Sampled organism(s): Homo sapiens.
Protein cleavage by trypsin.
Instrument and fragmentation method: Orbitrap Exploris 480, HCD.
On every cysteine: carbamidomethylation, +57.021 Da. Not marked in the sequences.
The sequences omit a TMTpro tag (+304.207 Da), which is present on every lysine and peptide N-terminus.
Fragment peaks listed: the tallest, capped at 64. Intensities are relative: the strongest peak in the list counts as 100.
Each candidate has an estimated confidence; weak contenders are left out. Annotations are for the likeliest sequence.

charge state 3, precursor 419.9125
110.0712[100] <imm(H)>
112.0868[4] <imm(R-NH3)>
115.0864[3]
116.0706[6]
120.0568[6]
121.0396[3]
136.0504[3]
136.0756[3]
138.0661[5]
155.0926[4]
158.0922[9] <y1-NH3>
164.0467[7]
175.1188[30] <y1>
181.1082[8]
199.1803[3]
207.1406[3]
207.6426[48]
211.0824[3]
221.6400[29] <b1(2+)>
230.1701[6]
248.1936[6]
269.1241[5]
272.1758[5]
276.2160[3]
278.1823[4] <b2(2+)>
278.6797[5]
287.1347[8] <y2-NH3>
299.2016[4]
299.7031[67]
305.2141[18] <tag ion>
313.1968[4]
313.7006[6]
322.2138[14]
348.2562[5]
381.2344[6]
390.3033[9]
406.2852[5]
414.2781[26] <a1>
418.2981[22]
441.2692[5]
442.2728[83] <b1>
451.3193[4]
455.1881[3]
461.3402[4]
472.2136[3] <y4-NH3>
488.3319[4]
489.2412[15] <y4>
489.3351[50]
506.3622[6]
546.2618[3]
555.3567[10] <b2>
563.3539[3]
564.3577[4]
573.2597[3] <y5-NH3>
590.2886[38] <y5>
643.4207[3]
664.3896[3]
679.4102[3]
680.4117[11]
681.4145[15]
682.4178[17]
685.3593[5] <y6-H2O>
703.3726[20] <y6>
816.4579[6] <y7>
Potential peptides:
1) HLLTGQER	very strong, 99%
Modifications: only the fixed ones
Formula: C48[13C]7H93N15[15N]2O16
Calculated monoisotopic mass: 1256.7162 Da
Precursor mass error: -0.4 ppm
Matched intensity: 50%
Backbone bonds with an ion: 5 of 7
Protein's organism: Homo sapiens
Observed mass: 1256.716 Da
Residues whose order the peaks leave open: G5-E7